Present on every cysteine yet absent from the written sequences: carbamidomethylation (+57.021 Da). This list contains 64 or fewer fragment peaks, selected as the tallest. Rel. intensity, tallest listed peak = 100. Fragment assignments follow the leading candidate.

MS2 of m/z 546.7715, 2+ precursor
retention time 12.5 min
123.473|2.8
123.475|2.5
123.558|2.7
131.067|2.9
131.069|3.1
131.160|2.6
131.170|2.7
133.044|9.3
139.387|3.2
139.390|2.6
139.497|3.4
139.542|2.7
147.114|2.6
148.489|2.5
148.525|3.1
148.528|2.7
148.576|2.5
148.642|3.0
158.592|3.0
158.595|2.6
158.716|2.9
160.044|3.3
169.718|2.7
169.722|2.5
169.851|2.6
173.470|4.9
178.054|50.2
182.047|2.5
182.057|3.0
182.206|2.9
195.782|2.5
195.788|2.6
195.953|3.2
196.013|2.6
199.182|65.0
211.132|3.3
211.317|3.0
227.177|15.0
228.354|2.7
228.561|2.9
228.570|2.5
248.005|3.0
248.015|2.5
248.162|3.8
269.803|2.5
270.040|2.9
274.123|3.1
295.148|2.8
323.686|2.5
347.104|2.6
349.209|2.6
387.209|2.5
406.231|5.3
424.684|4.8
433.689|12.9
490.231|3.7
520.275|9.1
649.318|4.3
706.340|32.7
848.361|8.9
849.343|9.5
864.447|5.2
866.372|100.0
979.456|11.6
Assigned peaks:
y1 +K	147.114
y2 +T	248.162
y3 +T	349.209
y4 +G	406.231
y5 +N	520.275
y6 +E	649.318
y7 +G	706.340
y8 +C	866.372
y8^2	433.689
y9 +I	979.456
y9^2	490.231
b2 +II	227.177
b3 +C	387.209
y8-H2O	848.361
y8-NH3	849.343
y8-H2O^2	424.684
a2	199.182
int. IC	274.123
int. CGE	347.104
imm C(cam)	133.044
First choice: IICGENGTTK [99%]
Modified residues: only the fixed ones; Chemical formula: C44H77N13O17S; Calculated monoisotopic mass: 1091.5281 Da; Error: +0.3 ppm; Backbone bonds with an ion: 9 of 9; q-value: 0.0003; Taxon: Kuenenia stuttgartiensis; Specificity: one end was not made by the enzyme

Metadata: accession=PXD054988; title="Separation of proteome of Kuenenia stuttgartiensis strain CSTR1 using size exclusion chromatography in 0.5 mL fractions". The sample was sourced from Candidatus Kuenenia stuttgartensis. Sample details: run type: fraction series; strain: CSTR1; material: cell extract; extract: size exclusion fraction F17 (0.5 mL); fraction: F17. The peptides result from digestion with trypsin. Spectra were recorded on Orbitrap Fusion using HCD fragmentation.